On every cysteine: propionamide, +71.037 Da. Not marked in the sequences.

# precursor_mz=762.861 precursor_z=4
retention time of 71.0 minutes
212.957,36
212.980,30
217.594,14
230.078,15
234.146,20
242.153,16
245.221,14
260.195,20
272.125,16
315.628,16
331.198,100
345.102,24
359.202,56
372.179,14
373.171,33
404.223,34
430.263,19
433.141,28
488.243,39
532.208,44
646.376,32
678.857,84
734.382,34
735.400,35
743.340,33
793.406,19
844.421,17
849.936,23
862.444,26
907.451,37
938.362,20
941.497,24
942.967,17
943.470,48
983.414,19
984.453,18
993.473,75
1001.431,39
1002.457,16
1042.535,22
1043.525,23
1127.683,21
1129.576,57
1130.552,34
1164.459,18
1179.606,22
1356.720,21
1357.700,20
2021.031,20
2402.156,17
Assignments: 678.857 y14(2+) | 1129.576 y11 | 1001.431 b11 | 907.451 y18(2+) | 735.400 y15(2+) | 743.340 b7 | 373.171 b4 | 646.376 y6 | 941.497 y9 | 345.102 internal DND | 849.936 y17(2+) | 1042.535 y10 | 1356.720 y14 | 260.195 y2 | 983.414 b11-H2O | 942.967 y19(2+) | 272.125 b3
Match: VGDTPCVGSGGYADNDIGAVSTTGHGESILK
Assignment confidence: good
PTMs: only the fixed ones
Formula: C127H202N36O49S
Calculated mass: 3047.4142 Da
Bonds covered: 14 of 30
Protein: Isoaspartyl peptidase/L-asparaginase (ASRGL1, Q32LE5)
Position in protein: 197-227
Organism: Bos taurus

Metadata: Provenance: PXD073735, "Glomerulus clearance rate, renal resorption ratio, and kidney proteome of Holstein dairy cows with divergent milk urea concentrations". Sample species: Bos taurus. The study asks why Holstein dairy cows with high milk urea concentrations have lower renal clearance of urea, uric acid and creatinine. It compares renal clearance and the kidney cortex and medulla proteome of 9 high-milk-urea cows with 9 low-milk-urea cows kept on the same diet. Sample details: strain: German Holstein; material: kidney cortex and medulla; medium: total mixed ration, 15% crude protein. Protein cleavage by trypsin. The measurements were made on Q Exactive HF.